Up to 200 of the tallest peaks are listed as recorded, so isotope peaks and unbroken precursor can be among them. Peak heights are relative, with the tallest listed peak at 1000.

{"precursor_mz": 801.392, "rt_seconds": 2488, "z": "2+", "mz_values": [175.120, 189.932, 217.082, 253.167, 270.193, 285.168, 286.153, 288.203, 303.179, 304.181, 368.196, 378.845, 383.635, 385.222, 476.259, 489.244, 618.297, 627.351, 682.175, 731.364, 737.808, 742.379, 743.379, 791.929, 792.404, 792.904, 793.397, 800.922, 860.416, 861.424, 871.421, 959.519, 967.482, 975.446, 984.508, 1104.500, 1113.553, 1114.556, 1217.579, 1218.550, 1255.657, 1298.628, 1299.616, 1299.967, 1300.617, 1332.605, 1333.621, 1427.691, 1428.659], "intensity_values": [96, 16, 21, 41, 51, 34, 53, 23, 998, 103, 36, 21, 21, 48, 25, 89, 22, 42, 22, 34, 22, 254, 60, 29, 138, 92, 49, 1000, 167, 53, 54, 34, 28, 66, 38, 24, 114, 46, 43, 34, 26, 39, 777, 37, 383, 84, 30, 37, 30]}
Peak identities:
ion	m/z
y1	175.120
b2-NH3	253.167
b2	270.193
y2-H2O	285.168
y2-NH3	286.153
y2	303.179
y2 M+1	304.181
b3-NH3	368.196
b3	385.222
y4	489.244
y5	618.297
b5	627.351
y6	731.364
b6	742.379
b6 M+1	743.379
parent-H2O++	792.404
parent-H2O++ M+1	792.904
y7	860.416
y7 M+1	861.424
b7	871.421
b8-NH3	967.482
y8	975.446
b8	984.508
y9	1104.500
b9	1113.553
b9 M+1	1114.556
y10	1217.579
b11	1299.616
b11 M+1	1300.617
y11	1332.605
b12	1427.691
Proposed peptide: IRDLEN[Deamidated]ELEADQR
Probability correct: 99%
PTMs: deamidation on N6
Elemental formula: C65H108N20O27
Bond coverage: 10 of 12
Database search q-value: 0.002
From protein: Paramyosin (MEDL_24660, A0A8S3RM96)
Location: 746-758
Order not shown by the fragments: I1-R2, A10-D11

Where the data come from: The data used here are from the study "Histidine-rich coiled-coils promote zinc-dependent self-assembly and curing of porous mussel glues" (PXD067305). The sample was obtained from Mytilus edulis. Protease for the digest: trypsin. Measurements were performed with Orbitrap Fusion as the instrument.